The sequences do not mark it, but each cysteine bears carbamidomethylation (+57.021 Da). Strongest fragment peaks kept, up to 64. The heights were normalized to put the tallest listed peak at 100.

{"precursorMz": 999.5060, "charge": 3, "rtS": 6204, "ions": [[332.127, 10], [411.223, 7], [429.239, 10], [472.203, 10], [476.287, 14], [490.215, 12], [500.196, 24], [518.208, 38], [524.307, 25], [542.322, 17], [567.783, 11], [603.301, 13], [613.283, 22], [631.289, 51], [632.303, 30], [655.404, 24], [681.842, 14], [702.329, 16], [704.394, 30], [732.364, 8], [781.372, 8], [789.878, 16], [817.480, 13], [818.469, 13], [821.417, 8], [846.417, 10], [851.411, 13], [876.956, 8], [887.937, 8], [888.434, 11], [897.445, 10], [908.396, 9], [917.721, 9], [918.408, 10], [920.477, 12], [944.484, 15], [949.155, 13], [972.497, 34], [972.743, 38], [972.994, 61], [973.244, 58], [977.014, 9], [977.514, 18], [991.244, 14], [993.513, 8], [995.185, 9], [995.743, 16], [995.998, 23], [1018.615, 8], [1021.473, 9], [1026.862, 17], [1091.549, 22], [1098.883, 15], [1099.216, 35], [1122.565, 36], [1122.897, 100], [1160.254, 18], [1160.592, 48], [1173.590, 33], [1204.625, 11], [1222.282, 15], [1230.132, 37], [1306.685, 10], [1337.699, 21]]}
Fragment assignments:
476.287 → y4
704.394 → y6
817.480 → y7
977.514 → y8
1091.549 → y9
1204.625 → y10
908.396 → b8
1021.473 → b9
567.783 → b10^2
632.303 → b11^2
681.842 → b12^2
732.364 → b13^2
789.878 → b14^2
846.417 → b15^2
887.937 → b16-H2O^2
944.484 → b17-H2O^2
993.513 → parent-H2O^3
888.434 → b16-H2O^2 M+1
Proposed sequence: CPHDVADLILEVTDITLNCIDLSTLR, 0.98
PTMs: only the fixed ones | Elemental formula: C128H214N34O44S2 | Calculated monoisotopic mass: 2995.4995 Da | Precursor error: -1.1 ppm | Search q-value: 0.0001 | Precursor neutral mass: 2995.496 Da

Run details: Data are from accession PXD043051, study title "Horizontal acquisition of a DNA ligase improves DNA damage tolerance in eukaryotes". The biological source of the sample is Adineta vaga. Experimental condition: material: whole animal soluble protein extract. Protease used: trypsin. Instrument: timsTOF Pro.